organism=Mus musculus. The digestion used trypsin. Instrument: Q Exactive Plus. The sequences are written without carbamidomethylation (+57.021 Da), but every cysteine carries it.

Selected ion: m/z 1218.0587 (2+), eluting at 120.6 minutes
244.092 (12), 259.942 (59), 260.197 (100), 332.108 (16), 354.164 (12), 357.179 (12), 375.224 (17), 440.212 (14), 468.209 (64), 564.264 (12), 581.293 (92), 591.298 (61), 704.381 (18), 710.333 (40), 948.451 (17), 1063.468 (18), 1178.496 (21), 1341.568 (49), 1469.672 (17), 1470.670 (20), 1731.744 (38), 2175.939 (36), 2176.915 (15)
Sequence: (-17.03)-QLENLEQQKYDDEDISEDIK [0.99]
Mods: cyclisation to pyroglutamate on the N-terminus
Formula: C103H159N25O43
Precursor error: +0.2 ppm
Cleavages seen: 13 of 19
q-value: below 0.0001
Source protein: V-type proton ATPase subunit H (Atp6v1h, Q8BVE3)
Neutral mass: 2434.103 Da
Peak assignments: 244.092: int. EN; 260.197: y2; 332.108: int. SED; 354.164: b3; 357.179: int. LEN; 375.224: y3; 440.212: a4; 468.209: b4; 564.264: b5-NH3; 581.293: b5; 591.298: y5; 704.381: y6; 710.333: b6; 948.451: y8; 1063.468: y9; 1178.496: y10; 1341.568: y11; 1469.672: y12; 1470.670: y12 isotope; 1731.744: b14; 2175.939: b18